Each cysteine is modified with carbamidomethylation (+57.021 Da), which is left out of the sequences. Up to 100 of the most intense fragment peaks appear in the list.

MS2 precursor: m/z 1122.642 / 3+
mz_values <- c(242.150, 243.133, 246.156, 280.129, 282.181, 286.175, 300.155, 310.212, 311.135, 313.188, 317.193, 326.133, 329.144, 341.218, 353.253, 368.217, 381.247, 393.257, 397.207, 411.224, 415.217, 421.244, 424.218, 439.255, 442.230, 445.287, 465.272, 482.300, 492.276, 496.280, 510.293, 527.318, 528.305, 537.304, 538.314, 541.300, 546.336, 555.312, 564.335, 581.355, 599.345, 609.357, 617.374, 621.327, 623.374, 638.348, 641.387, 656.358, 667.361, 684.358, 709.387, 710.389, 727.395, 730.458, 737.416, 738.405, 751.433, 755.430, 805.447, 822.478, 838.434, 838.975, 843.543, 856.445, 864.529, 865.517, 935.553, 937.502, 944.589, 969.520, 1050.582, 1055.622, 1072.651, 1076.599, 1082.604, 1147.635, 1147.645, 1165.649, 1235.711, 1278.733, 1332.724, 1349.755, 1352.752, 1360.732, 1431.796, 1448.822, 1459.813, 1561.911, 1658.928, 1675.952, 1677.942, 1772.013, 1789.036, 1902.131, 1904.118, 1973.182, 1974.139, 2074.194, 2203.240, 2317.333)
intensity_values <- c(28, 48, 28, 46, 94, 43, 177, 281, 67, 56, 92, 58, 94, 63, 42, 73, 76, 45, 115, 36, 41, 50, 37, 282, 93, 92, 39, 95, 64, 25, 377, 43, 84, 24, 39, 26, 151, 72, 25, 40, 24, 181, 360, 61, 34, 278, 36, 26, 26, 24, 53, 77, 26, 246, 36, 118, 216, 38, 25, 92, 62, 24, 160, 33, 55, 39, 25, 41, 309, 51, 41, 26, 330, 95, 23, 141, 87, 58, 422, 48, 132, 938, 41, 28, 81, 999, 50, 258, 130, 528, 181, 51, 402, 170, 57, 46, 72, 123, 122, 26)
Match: VEAPLVEAQLIETALLNIVNYQTLIATKAAR, 99%
Elemental formula: C152H257N39O46
Bond coverage: 25 of 30
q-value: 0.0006
Measured neutral mass: 3364.904 Da
Order taken from the database: V1-A3, A8-Q9, T13-A14, A30-R31
Fragment matches: 242.150 [int QL], 243.133 [int IE], 246.156 [y2], 282.181 [int APL], 286.175 [int TAL], 300.155 [b3], 310.212 [int PLV], 311.135 [int EAQ-H2O], 313.188 [int AQL], 317.193 [y3], 329.144 [int EAQ], 341.218 [int LLN], 381.247 [int APLV], 397.207 [b4], 411.224 [int EAPL], 415.217 [int IETA], 439.255 [int PLVE], 442.230 [int EAQL], 445.287 [y4], 482.300 [a5], 492.276 [b5-H2O], 510.293 [b5], 546.336 [y5], 609.357 [b6], 617.374 [y6], 638.348 [int PLVEAQ], 730.458 [y7], 738.405 [b7], 843.543 [y8], 937.502 [b9], 944.589 [y9], 1050.582 [b10], 1055.622 [y10-NH3], 1072.651 [y10], 1235.711 [y11], 1332.724 [y12-NH3], 1349.755 [y12], 1431.796 [y13-NH3], 1448.822 [y13], 1561.911 [y14], 1658.928 [y15-NH3], 1675.952 [y15], 1772.013 [y16-NH3], 1789.036 [y16], 1902.131 [y17], 2074.194 [y19], 2203.240 [y20]

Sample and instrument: Sample conditions: organism: Bacillus sp. Cleavage enzyme: trypsin.